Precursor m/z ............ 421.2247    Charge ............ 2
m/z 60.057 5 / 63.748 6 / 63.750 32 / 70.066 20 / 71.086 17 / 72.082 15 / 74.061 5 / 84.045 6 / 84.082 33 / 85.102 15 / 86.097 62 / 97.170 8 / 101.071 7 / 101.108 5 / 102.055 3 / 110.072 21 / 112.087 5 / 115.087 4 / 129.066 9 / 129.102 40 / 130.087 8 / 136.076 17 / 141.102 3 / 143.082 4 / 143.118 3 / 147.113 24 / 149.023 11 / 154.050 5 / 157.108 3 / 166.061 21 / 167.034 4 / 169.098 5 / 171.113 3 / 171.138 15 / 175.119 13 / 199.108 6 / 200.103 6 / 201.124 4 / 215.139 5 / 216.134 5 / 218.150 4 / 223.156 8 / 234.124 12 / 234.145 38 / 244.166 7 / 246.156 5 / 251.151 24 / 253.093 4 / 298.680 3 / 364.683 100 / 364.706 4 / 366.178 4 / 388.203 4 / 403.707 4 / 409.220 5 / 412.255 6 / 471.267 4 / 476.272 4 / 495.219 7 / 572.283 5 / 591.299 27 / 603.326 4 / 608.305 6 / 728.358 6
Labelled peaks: 147.113 [y1], 234.145 [y2], 476.272 [y4], 591.299 [y5], 728.358 [y6], 364.683 [y6++], 251.151 [b2], 366.178 [b3], 608.305 [b5], 129.102 [y1-H2O], 130.087 [y1-NH3], 216.134 [y2-H2O], 223.156 [a2], 253.093 [int HD], 495.219 [int HDLE], 84.045 [imm. E-H2O], 84.082 [imm. K-NH3], 86.097 [imm. L/I], 101.108 [imm. K], 102.055 [imm. E], 110.072 [imm. H]
Hits:
* IHDLESK (0.98)
Monoisotopic mass: 840.4341 Da; Precursor error: +0.8 ppm; Matched intensity: 56%; Cleavages seen: 5 of 6; From protein: Restin homolog (CLIP-190, Q9VJE5); Residues: 454-460; Species: Drosophila melanogaster; Precursor neutral mass: 840.435 Da

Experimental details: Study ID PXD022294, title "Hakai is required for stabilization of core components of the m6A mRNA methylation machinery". The sample material stems from Drosophila melanogaster. Experimental condition: strain: S2R+; material: cells; genotype: control knockdown (lacZ dsRNA). For digestion, trypsin was used. Instrument = Q Exactive Plus; fragmentation = HCD.